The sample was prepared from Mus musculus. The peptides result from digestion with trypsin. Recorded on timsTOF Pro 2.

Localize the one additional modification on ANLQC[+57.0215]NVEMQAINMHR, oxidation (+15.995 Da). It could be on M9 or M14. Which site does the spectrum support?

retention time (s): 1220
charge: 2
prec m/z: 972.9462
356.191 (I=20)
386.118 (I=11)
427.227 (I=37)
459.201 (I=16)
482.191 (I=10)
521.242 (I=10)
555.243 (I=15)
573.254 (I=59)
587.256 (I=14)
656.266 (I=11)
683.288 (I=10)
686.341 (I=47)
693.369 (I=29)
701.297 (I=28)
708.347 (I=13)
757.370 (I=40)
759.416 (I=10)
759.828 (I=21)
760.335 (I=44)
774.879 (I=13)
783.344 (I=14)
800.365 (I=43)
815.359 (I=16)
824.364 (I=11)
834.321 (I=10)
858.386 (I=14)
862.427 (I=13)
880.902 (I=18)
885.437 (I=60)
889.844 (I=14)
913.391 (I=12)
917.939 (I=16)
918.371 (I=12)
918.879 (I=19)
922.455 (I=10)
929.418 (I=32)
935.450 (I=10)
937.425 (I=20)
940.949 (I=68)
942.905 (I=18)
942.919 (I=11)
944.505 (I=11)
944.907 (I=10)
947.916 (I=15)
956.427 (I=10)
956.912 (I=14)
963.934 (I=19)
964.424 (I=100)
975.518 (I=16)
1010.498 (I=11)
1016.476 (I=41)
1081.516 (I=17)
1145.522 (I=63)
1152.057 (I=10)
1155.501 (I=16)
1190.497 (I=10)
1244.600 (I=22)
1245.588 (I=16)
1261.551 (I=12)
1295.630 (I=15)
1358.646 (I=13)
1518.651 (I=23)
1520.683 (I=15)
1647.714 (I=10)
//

For y5 at 686.341, y6 at 757.370 and y7 at 885.437, M14 gives a match and placement on M9 gives none. The modification sits at M14, so the peptide is ANLQC[+57.0215]NVEMQAINM[+15.9949]HR.

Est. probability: 0.95
Interpreted peaks: int NLQ = 356.191 | b4 = 427.227 | y4-H2O = 555.243 | y4 = 573.254 | b5 = 587.256 | b6-H2O = 683.288 | y5 = 686.341 | b6 = 701.297 | y6 = 757.370 | y12^2 = 759.828 | b7-NH3 = 783.344 | b7 = 800.365 | y13-NH3^2 = 815.359 | y7 = 885.437 | b8 = 929.418 | y15^2 = 937.425 | precursor-CH4SO^2 = 940.949 | precursor-H2O^2 = 963.934 | precursor-NH3^2 = 964.424 | y8 = 1016.476 | y9-CH4SO = 1081.516 | y9 = 1145.522 | y10 = 1244.600 | y11 = 1358.646 | y12 = 1518.651